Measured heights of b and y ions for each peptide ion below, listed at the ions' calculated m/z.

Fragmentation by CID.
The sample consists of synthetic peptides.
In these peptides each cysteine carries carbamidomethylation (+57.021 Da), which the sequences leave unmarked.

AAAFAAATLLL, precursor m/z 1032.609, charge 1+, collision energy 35
#1 503.261	3 <b6>
#2 574.298	3 <b7>
#3 601.392	2 <y6>
#4 672.429	1 <y7>
#5 675.346	6 <b8>
#6 788.430	44 <b9>
#7 890.535	1 <y9>
#8 901.514	100 <b10>

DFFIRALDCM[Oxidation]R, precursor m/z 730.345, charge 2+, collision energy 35
#1 410.171	2 <b3>
#2 482.185	51 <y3>
#3 597.212	3 <y4>
#4 599.297	2 <y9++>
#5 672.831	64 <y10++>
#6 679.356	4 <b5>
#7 781.333	3 <y6>
#8 863.477	11 <b7>
#9 978.504	100 <b8>
#10 1285.570	2 <b10>

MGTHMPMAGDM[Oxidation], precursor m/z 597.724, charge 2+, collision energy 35
#1 281.080	23 <y2>
#2 338.102	43 <y3>
#3 409.139	57 <y4>
#4 427.176	11 <b4>
#5 429.177	3 <b8++>
#6 457.688	5 <b9++>
#7 503.693	2 <y9++>
#8 515.201	35 <b10++>
#9 532.204	9 <y10++>
#10 540.179	15 <y5>
#11 558.216	85 <b5>
#12 637.232	84 <y6>
#13 655.269	6 <b6>
#14 768.273	19 <y7>
#15 786.310	73 <b7>
#16 857.347	100 <b8>
#17 905.331	3 <y8>
#18 914.368	25 <b9>
#19 1006.379	2 <y9>
#20 1029.395	61 <b10>
#21 1063.401	3 <y10>

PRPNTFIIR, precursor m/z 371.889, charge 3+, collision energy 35
#1 144.605	1 <y2++>
#2 175.119	34 <y1>
#3 176.111	3 <b3++>
#4 201.147	9 <y3++>
#5 233.132	9 <b4++>
#6 254.161	12 <b2>
#7 274.681	19 <y4++>
#8 283.656	18 <b5++>
#9 288.203	45 <y2>
#10 325.205	7 <y5++>
#11 351.214	18 <b3>
#12 357.190	100 <b6++>
#13 382.227	1 <y6++>
#14 401.287	92 <y3>
#15 413.732	11 <b7++>
#16 430.753	18 <y7++>
#17 465.257	8 <b4>
#18 470.274	8 <b8++>
#19 508.804	4 <y8++>
#20 548.355	20 <y4>
#21 566.305	19 <b5>
#22 649.403	2 <y5>
#23 713.373	5 <b6>

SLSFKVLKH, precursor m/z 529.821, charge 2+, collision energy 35
#1 156.077	43 <y1>
#2 201.123	9 <b2>
#3 284.172	5 <y2>
#4 288.155	5 <b3>
#5 312.713	1 <y5++>
#6 386.247	3 <y6++>
#7 397.256	7 <y3>
#8 429.763	53 <y7++>
#9 435.224	3 <b4>
#10 452.287	3 <b8++>
#11 486.305	7 <y8++>
#12 496.324	13 <y4>
#13 563.319	10 <b5>
#14 624.419	13 <y5>
#15 662.387	37 <b6>
#16 771.488	11 <y6>
#17 775.471	67 <b7>
#18 858.520	28 <y7>
#19 903.566	100 <b8>

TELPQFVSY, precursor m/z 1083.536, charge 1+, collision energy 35
#1 441.234	1 <b4>
#2 515.250	2 <y4>
#3 569.293	4 <b5>
#4 716.361	20 <b6>
#5 740.361	85 <y6>
#6 815.430	100 <b7>
#7 853.445	24 <y7>
#8 902.462	31 <b8>

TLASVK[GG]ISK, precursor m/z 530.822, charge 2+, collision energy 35
#1 215.139	37 <b2>
#2 234.145	8 <y2>
#3 286.176	10 <b3>
#4 344.721	4 <y5++>
#5 347.229	8 <y3>
#6 357.711	1 <b6++>
#7 373.208	3 <b4>
#8 414.253	7 <b7++>
#9 423.756	32 <y7++>
#10 472.277	4 <b5>
#11 480.298	7 <y8++>
#12 589.367	27 <y4>
#13 688.435	12 <y5>
#14 714.414	7 <b6>
#15 775.467	32 <y6>
#16 827.499	10 <b7>
#17 846.504	100 <y7>
#18 914.531	11 <b8>

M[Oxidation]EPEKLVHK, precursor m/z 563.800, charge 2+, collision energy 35
#1 248.666	16 <y4++>
#2 277.085	27 <b2>
#3 284.172	5 <y2>
#4 383.240	2 <y3>
#5 425.761	46 <y7++>
#6 490.747	31 <b8++>
#7 496.324	12 <y4>
#8 503.181	2 <b4>
#9 624.419	6 <y5>
#10 744.360	4 <b6>
#11 843.428	34 <b7>
#12 850.515	100 <y7>
#13 980.487	38 <b8>

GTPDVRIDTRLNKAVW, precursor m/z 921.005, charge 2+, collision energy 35
#1 503.298	1 <y4>
#2 617.341	1 <y5>
#3 626.326	3 <b6>
#4 669.860	2 <b12++>
#5 686.396	4 <y11++>
#6 730.425	2 <y6>
#7 733.907	4 <b13++>
#8 735.931	100 <y12++>
#9 739.410	3 <b7>
#10 769.426	5 <b14++>
#11 793.444	1 <y13++>
#12 818.960	23 <b15++>
#13 841.970	7 <y14++>
#14 854.437	69 <b8>
#15 886.526	2 <y7>
#16 987.573	94 <y8>
#17 1102.600	3 <y9>
#18 1111.585	1 <b10>
#19 1215.684	4 <y10>

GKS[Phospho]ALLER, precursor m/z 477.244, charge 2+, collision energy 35
#1 175.119	33 <y1>
#2 186.124	92 <b2>
#3 269.125	1 <b5++>
#4 304.162	43 <y2>
#5 325.667	12 <b6++>
#6 353.122	8 <b3>
#7 417.246	77 <y3>
#8 424.159	2 <b4>
#9 448.734	8 <y7++>
#10 530.330	52 <y4>
#11 537.243	19 <b5>
#12 601.367	100 <y5>
#13 650.327	13 <b6>
#14 768.365	70 <y6>
#15 779.370	12 <b7>

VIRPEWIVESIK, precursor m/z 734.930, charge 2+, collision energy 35
#1 213.160	8 <b2>
#2 260.197	14 <y2>
#3 347.229	42 <y3>
#4 369.261	36 <b3>
#5 391.221	6 <b6++>
#6 447.763	22 <b7++>
#7 466.314	6 <b4>
#8 476.271	31 <y4>
#9 497.298	28 <b8++>
#10 502.277	8 <y8++>
#11 550.803	8 <y9++>
#12 561.819	28 <b9++>
#13 575.340	28 <y5>
#14 595.356	44 <b5>
#15 605.335	22 <b10++>
#16 628.854	19 <y10++>
#17 661.877	36 <b11++>
#18 685.396	19 <y11++>
#19 688.424	22 <y6>
#20 781.436	33 <b6>
#21 874.503	31 <y7>
#22 894.520	100 <b7>
#23 993.588	67 <b8>
#24 1100.599	58 <y9>
#25 1122.631	100 <b9>
#26 1209.663	42 <b10>
#27 1322.747	56 <b11>